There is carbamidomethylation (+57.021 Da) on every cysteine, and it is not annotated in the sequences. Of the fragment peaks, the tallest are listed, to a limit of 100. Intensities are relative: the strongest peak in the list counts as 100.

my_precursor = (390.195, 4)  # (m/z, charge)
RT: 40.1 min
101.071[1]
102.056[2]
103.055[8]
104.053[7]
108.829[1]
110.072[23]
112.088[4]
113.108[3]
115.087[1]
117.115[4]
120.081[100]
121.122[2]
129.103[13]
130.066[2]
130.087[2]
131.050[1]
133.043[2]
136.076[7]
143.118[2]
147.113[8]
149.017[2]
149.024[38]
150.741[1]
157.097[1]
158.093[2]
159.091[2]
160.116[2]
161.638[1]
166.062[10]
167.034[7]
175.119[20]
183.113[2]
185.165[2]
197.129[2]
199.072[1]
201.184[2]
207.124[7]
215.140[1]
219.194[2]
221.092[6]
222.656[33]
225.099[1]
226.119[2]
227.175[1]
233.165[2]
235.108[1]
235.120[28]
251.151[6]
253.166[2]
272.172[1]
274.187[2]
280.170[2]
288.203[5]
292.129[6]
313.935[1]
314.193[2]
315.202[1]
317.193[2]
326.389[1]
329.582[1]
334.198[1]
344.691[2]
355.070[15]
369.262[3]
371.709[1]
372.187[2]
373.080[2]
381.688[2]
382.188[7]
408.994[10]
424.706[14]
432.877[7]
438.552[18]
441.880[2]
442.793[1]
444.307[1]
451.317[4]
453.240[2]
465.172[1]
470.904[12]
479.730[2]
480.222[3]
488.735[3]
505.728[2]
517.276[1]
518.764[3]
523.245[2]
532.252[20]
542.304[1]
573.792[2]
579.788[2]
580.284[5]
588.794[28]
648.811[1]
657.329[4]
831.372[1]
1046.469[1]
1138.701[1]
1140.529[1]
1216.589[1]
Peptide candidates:
1. FPHISQCEDLRR (prob. 99%)
Mods: only the fixed ones
Formula: C66H104N22O20S
Theoretical neutral mass: 1556.7518 Da
Bond coverage: 10 of 11
Protein: G protein-coupled receptor kinase 5 (GRK5, P34947)
Protein's organism: Homo sapiens
Neutral mass: 1556.751 Da
Order taken from the database: L10-R11
Annotation: 101.071 = imm Q, 102.056 = imm E, 110.072 = imm H, 112.088 = imm R-NH3, 120.081 = imm F, 133.043 = imm C(cam), 158.093 = y1-NH3, 175.119 = y1, 207.124 = int PH-CO, 222.656 = y3 2+, 235.120 = int PH, 251.151 = int HI, 280.170 = y4 2+, 314.193 = y2-NH3, 344.691 = y5 2+, 382.188 = b3, 424.706 = y6 2+, 438.552 = y10 3+, 444.307 = y3, 470.904 = y11 3+, 479.730 = y7-H2O 2+, 480.222 = y7-NH3 2+, 488.735 = y7 2+, 523.245 = y8-H2O 2+, 532.252 = y8 2+, 542.304 = y4-NH3, 579.788 = y9-H2O 2+, 580.284 = y9-NH3 2+, 588.794 = y9 2+, 648.811 = y10-NH3 2+, 657.329 = y10 2+, 831.372 = y6-NH3, 1046.469 = y8-NH3

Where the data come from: Source species: Homo sapiens. Sample details: material: kidney tissue; method: LC-MS/MS, Q Exactive HF. Proteolysis: trypsin. Spectra were acquired by HCD fragmentation.